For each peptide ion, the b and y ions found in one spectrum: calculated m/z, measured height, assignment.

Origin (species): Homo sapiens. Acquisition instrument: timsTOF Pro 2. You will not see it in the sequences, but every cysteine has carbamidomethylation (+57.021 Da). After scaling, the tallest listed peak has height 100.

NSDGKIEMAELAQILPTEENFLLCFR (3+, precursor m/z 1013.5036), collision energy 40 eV
473.719	58	b9++
482.218	36	y3
502.226	27	b5
538.240	45	b10++
594.782	49	b11++
595.302	29	y4
630.300	47	b12++
664.819	27	y10++
694.330	78	b13++
708.386	40	y5
713.345	55	y11++
750.872	100	b14++
769.887	74	y12++
807.414	57	b15++
875.393	21	b8
969.497	47	y7
1075.472	20	b10
1082.559	29	y18++
1092.528	10	b20++
1098.540	35	y8
1188.557	32	b11
1259.594	34	b12
1279.146	33	b23++
1387.652	18	b13
1425.683	21	y11
1538.767	21	y12
1613.820	19	b15
1651.851	22	y13

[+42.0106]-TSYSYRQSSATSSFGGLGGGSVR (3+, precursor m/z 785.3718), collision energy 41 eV
361.219	25	y3
394.161	25	b3
453.743	6	y10++
475.262	13	y5
481.193	36	b4
532.284	61	y6
587.262	35	b10++
626.818	25	y14++
637.786	37	b11++
645.368	23	y7
702.389	49	y8
759.411	100	y9
777.879	16	y17++
800.357	30	b6
855.930	22	y18++
906.479	30	y10
928.416	16	b7
937.461	17	y19++
993.511	26	y11
997.448	25	b20++
1015.448	7	b8
1062.509	15	y21++
1080.543	15	y12
1102.480	9	b9
1106.025	30	y22++
1173.517	21	b10
1181.591	14	y13
1274.565	12	b11
1361.597	20	b12
1448.629	11	b13
1554.751	2	y17

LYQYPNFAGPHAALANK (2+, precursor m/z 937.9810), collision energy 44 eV
277.155	89	b2
332.193	100	y3
405.213	79	b3
516.314	20	y5
568.277	79	b4
665.329	84	b5
821.463	40	y8
878.484	74	y9
926.441	27	b7
949.521	40	y10
997.478	45	b8
1307.686	39	y13
1543.769	41	b14

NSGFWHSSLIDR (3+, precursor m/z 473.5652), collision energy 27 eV
290.146	95	y2
403.230	100	y3
414.222	78	y7++
452.191	88	b8++
507.262	86	y8++
516.314	66	y4
580.796	86	y9++
603.346	80	y5
609.307	58	y10++
652.823	73	y11++
690.378	48	y6
816.342	8	b7
827.437	20	y7
1013.516	51	y8

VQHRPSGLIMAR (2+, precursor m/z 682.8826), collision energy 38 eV
365.193	70	b3
490.281	100	y4
521.294	46	b4
762.401	48	b7
844.471	49	y8
875.485	65	b8
988.569	65	b9
1190.646	86	b11

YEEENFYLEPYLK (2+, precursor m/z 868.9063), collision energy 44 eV
260.197	11	y2
293.113	19	b2
422.156	37	b3
423.260	10	y3
520.313	100	y4
551.198	25	b4
649.356	35	y5
665.241	14	b5
762.440	15	y6
812.310	24	b6
925.503	67	y7
975.373	11	b7
1072.571	17	y8
1088.457	11	b8
1186.614	15	y9
1217.500	10	b9
1315.657	7	y10
1444.699	11	y11
1477.616	6	b11
1573.742	5	y12